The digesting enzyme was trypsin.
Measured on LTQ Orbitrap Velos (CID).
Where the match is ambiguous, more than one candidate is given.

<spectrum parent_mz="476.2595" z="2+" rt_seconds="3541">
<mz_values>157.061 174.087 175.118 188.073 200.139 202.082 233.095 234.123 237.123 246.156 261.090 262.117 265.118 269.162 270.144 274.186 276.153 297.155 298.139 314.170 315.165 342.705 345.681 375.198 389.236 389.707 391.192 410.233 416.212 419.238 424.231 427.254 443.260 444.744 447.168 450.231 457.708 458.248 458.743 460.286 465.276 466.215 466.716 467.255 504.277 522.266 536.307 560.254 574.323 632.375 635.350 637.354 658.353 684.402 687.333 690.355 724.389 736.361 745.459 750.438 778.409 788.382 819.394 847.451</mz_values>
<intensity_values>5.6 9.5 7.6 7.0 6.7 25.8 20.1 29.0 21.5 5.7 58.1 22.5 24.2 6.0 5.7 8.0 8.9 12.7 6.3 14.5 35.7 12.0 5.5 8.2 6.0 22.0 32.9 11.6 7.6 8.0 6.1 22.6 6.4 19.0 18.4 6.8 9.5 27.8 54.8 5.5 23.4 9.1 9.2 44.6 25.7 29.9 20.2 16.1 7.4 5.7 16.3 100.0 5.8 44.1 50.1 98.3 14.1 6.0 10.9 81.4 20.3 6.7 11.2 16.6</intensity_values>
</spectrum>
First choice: NSLTFLEK (secure, 99%)
Modified residues: none
Molecular formula: C43H70N10O14
Monoisotopic mass: 950.5073 Da
Error: -3.0 ppm
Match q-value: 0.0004
Neutral mass: 950.504 Da
Order not shown by the fragments: E7-K8
Annotation:
a2	174.087
b2	202.082
y2	276.153
b3-H2O	297.155
b3-NH3	298.139
b3	315.165
y3	389.236
y7-H2O 2+	410.233
b4	416.212
y7 2+	419.238
p-H2O 2+	467.255
y4	536.307
y5	637.354
b6-H2O	658.353
y6	750.438
b7-NH3	788.382